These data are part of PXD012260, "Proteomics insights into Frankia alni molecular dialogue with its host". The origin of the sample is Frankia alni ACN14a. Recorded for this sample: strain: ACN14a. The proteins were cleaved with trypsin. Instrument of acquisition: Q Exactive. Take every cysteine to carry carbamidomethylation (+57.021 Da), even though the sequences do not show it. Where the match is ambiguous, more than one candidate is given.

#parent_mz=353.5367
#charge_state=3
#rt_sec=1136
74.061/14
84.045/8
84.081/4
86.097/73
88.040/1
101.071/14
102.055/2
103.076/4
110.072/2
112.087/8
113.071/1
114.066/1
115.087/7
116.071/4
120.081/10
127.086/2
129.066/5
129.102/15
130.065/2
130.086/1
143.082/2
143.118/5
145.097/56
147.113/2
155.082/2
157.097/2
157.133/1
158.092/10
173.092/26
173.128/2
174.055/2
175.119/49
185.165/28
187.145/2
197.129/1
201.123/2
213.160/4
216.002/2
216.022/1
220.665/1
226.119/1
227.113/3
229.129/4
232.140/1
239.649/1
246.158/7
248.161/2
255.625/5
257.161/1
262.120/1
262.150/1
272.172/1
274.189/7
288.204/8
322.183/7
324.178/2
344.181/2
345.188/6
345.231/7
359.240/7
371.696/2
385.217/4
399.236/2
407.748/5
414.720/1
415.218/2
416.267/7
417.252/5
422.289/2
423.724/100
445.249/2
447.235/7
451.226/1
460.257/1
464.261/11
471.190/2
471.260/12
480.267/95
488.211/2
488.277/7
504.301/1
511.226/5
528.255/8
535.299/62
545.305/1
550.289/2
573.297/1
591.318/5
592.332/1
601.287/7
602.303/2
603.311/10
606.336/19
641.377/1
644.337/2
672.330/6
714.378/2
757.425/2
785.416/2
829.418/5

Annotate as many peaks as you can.
- y1, 175.119
- y2, 246.158
- y3, 359.240
- y4, 488.277
- y5, 603.311
- y7 2+, 423.724
- y8 2+, 480.267
- b2, 213.160
- y1-NH3, 158.092
- y2-NH3, 229.129
- y4-NH3, 471.260
- y6-NH3 2+, 371.696
- y7-NH3, 829.418
- y7-H2O 2+, 414.720
- a2, 185.165
- int(LS-CO), 173.128
- int(LS), 201.123
- int(SRDE), 488.211
- E-H2O immonium, 84.045
- L/I immonium, 86.097
- D immonium, 88.040
- E immonium, 102.055
- R-NH3 immonium, 112.087

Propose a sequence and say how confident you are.
VLSRDELAR [near certain]

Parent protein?
HTH cro/C1-type domain-containing protein (FRAAL1014, Q0RRY6), residues 11 to 19.